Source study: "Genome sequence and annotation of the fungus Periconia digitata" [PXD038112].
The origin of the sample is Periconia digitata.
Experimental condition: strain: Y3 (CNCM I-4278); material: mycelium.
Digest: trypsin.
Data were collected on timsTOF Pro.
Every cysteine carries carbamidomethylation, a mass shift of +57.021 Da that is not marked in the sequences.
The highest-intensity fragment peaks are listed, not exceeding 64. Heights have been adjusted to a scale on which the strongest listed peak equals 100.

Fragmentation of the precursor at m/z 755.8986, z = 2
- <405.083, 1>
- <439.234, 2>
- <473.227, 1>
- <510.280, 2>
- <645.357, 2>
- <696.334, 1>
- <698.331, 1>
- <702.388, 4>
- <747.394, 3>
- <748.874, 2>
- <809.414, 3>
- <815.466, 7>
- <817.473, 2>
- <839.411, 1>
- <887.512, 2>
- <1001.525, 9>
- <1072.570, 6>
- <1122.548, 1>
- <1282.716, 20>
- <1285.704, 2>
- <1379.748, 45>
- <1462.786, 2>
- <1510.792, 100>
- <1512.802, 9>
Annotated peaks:
mz,ion
645.36,y7
702.39,y8 +G
815.47,y9 +L
1001.53,y11 +DA
1072.57,y12 +A
1282.72,y14 +PL
1379.75,y15 +P
439.23,b4
510.28,b5 +A
696.33,b7 +DA
809.41,b8 +L
747.39,prec-NH3 2+
1510.79,prec
Interpretation: MPPLADALGAAIGASR
Est. probability: 0.90
Other candidates: none
Modified residues: none
Error: -9.7 ppm
Matched intensity: 90%
Backbone bonds with an ion: 7 of 15
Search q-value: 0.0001
Species: Periconia digitata
Observed mass: 1509.783 Da
Cleavage: one end was not made by the enzyme
Order taken from the database: P3-L4, D6-A7, A10-R16